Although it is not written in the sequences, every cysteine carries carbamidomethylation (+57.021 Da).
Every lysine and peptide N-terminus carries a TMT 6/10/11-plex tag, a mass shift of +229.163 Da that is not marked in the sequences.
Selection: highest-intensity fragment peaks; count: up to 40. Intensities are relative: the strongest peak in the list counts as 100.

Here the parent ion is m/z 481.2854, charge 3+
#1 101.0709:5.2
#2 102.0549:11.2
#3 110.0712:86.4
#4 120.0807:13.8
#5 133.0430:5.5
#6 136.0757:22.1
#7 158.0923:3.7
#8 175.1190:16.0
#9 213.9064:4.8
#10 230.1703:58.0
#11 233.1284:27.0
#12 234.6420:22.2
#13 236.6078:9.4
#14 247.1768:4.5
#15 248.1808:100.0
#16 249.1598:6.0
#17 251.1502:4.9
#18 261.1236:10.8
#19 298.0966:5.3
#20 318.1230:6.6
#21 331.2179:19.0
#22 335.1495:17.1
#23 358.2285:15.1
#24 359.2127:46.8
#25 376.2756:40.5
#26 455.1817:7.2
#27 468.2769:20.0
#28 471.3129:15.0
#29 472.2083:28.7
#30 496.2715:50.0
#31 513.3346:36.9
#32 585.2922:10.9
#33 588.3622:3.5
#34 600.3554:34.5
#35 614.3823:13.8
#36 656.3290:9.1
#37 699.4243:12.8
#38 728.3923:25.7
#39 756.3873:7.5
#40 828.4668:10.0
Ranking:
1. QIEVETHK (99%)
Modified residues: only the fixed ones
Calculated mass: 1440.8342 Da
Intensity explained: 40%
Cleavages seen: 7 of 7
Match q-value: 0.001
Source protein: Cytoplasmic dynein 1 heavy chain 1 (DYNC1H1, Q14204)
Location: 2554-2561
Species: Homo sapiens
Observed mass: 1440.834 Da
Order taken from the database: none
Annotation:
#1 101.0709:5.2 <imm. Q>
#2 102.0549:11.2 <imm. E>
#3 110.0712:86.4 <imm. H>
#4 120.0807:13.8 <n/a>
#5 133.0430:5.5 <n/a>
#6 136.0757:22.1 <n/a>
#7 158.0923:3.7 <n/a>
#8 175.1190:16.0 <n/a>
#9 213.9064:4.8 <n/a>
#10 230.1703:58.0 <intact tag>
#11 233.1284:27.0 <n/a>
#12 234.6420:22.2 <n/a>
#13 236.6078:9.4 <n/a>
#14 247.1768:4.5 <n/a>
#15 248.1808:100.0 <n/a>
#16 249.1598:6.0 <n/a>
#17 251.1502:4.9 <n/a>
#18 261.1236:10.8 <n/a>
#19 298.0966:5.3 <n/a>
#20 318.1230:6.6 <n/a>
#21 331.2179:19.0 <n/a>
#22 335.1495:17.1 <n/a>
#23 358.2285:15.1 <b1+>
#24 359.2127:46.8 <n/a>
#25 376.2756:40.5 <y1+>
#26 455.1817:7.2 <n/a>
#27 468.2769:20.0 <n/a>
#28 471.3129:15.0 <b2+>
#29 472.2083:28.7 <n/a>
#30 496.2715:50.0 <n/a>
#31 513.3346:36.9 <y2+>
#32 585.2922:10.9 <n/a>
#33 588.3622:3.5 <n/a>
#34 600.3554:34.5 <b3+>
#35 614.3823:13.8 <y3+>
#36 656.3290:9.1 <n/a>
#37 699.4243:12.8 <b4+>
#38 728.3923:25.7 <n/a>
#39 756.3873:7.5 <n/a>
#40 828.4668:10.0 <b5+>

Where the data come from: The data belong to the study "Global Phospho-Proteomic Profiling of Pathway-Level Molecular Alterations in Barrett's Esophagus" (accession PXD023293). The sample was sourced from Homo sapiens. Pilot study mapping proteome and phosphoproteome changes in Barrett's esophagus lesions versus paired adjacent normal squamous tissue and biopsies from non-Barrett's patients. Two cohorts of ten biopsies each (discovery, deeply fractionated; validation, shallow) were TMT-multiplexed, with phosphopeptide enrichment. Sample conditions: material: esophageal biopsy; multiplexed: Barrett's esophagus, paired adjacent normal and non-Barrett's control biopsies. The peptides come from proteins digested with trypsin. Which instrument? Q Exactive HF-X. Where isotope peaks gave a fragment's charge, it was converted to its singly charged m/z.